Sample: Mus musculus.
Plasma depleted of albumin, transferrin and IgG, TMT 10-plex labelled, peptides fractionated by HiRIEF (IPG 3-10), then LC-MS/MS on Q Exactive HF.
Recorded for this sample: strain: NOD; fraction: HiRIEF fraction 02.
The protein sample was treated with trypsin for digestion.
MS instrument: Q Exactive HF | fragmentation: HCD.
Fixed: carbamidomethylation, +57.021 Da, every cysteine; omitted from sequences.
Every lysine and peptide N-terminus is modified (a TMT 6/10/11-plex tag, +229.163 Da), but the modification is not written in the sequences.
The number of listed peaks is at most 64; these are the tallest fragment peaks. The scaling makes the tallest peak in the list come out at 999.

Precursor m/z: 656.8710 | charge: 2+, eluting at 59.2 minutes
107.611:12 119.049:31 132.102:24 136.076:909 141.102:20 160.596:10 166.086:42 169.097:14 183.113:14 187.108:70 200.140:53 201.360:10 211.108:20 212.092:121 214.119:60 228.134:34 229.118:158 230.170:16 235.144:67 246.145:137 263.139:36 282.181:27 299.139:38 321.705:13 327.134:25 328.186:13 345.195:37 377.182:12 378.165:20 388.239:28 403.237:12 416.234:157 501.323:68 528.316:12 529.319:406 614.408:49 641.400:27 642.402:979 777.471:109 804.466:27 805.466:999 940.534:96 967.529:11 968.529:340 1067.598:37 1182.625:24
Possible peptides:
1. DAILYYVNL, high
Mods: only the fixed ones | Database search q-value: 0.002 | Source protein: Alpha-1B-glycoprotein (A1bg, Q19LI2) | Species: Mus musculus | Measured neutral mass: 1311.727 Da
Identified fragments: 132.102 y1, 136.076 imm Y, 214.119 VN internal, 228.134 y2-H2O, 229.118 y2-NH3, 230.170 whole tag, 235.144 YV-CO internal, 246.145 y2, 263.139 YV internal, 299.139 YY-CO internal, 327.134 YY internal, 328.186 y3-NH3, 345.195 b1, 377.182 YVN internal, 388.239 a2, 416.234 b2, 501.323 a3, 529.319 b3, 614.408 a4, 642.402 b4, 777.471 a5, 805.466 b5, 940.534 a6, 968.529 b6, 1067.598 b7